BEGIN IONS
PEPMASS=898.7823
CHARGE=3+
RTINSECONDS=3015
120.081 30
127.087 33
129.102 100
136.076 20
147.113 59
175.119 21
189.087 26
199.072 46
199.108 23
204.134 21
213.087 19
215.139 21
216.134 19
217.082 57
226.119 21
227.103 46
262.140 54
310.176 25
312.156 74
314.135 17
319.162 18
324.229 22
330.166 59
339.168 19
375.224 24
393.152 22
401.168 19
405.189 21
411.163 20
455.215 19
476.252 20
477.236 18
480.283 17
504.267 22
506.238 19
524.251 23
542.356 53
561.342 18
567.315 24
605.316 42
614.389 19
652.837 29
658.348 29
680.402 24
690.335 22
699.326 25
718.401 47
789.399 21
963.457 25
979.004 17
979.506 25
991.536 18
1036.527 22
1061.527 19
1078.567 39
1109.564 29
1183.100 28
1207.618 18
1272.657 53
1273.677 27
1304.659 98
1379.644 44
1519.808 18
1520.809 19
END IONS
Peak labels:
- y1 +K, 147.113
- y2 +D, 262.140
- y3 +L, 375.224
- y4 +E, 504.267
- y5 +T, 605.316
- y6 +L, 718.401
- y9 +SSV, 991.536
- y10 +S, 1078.567
- y11 +E, 1207.618
- y12 +P, 1304.659
- y12++, 652.837
- y14 +SK, 1519.808
- y18++, 979.004
- y20++ +FN, 1109.564
- y21++ +F, 1183.100
- b2 +ES, 217.082
- b3 +I, 330.166
- b4 +F, 477.236
- y1-H2O, 129.102
- y10-NH3, 1061.527
- b2-H2O, 199.072
- b3-H2O, 312.156
- b19-H2O++, 1036.527
- a2, 189.087
- internal-PE-CO, 199.108
- internal-LT, 215.139
- internal-SK, 216.134
- internal-PE, 227.103
- internal-PES, 314.135
- internal-PESS, 401.168
- imm F, 120.081
- y18++ 13C, 979.506
- y14 13C, 1520.809
Sequences that fit:
* ESIFFNSHNVSKPESSSVLTELDK (99%)
Calculated monoisotopic mass: 2693.3184 Da
Explained intensity: 61%
Organism: Homo sapiens
Neutral mass: 2693.325 Da

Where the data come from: The sample analysed here came from Homo sapiens. The sample: clinical group: histologically normal; time: adult; material: monocytes; extract: basic reversed-phase peptide fractionation; method: basic reversed-phase fractionation, LTQ Orbitrap Elite; fraction: 13. The proteins had been digested by trypsin. The data were collected using HCD fragmentation.